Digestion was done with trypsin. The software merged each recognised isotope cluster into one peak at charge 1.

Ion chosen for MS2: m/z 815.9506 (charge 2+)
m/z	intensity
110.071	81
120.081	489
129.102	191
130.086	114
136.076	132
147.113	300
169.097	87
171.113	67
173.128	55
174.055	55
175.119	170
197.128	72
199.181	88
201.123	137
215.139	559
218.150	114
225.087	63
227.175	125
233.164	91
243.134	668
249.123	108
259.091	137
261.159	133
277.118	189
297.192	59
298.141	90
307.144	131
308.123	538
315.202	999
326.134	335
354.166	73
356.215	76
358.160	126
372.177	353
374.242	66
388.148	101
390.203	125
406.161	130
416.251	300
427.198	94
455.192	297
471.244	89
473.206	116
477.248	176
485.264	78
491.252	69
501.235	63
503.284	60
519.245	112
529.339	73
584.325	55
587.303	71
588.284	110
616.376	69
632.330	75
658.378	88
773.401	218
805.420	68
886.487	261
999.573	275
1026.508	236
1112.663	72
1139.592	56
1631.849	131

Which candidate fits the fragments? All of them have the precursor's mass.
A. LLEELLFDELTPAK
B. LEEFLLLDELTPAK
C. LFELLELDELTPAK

B, which is LEEFLLLDELTPAK.

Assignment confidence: very strong, 99%
Matched peaks: 120.081 [immonium F], 129.102 [y_1-H2O+], 130.086 [y_1-NH3+], 147.113 [y_1+], 169.097 [int(PA)], 199.181 [int(LL-CO)], 201.123 [y_2-NH3+], 215.139 [a_2+], 218.150 [y_2+], 227.175 [int(LL)], 233.164 [int(FL-CO)], 243.134 [b_2+], 249.123 [int(EF-CO)], 259.091 [int(EE)], 261.159 [int(FL)], 277.118 [int(EF)], 297.192 [y_3-H2O+], 315.202 [y_3+], 354.166 [b_3-H2O+], 358.160 [int(LDE)], 372.177 [b_3+], 374.242 [int(FLL)], 388.148 [int(EEF-H2O)], 390.203 [int(EFL)], 406.161 [int(EEF)], 416.251 [y_4+], 471.244 [int(LLDE)], 491.252 [a_4+], 501.235 [b_4-H2O+], 503.284 [int(EFLL)], 519.245 [b_4+], 529.339 [y_5+], 632.330 [b_5+], 658.378 [y_6+], 773.401 [y_7+], 886.487 [y_8+], 999.573 [y_9+], 1112.663 [y_10+]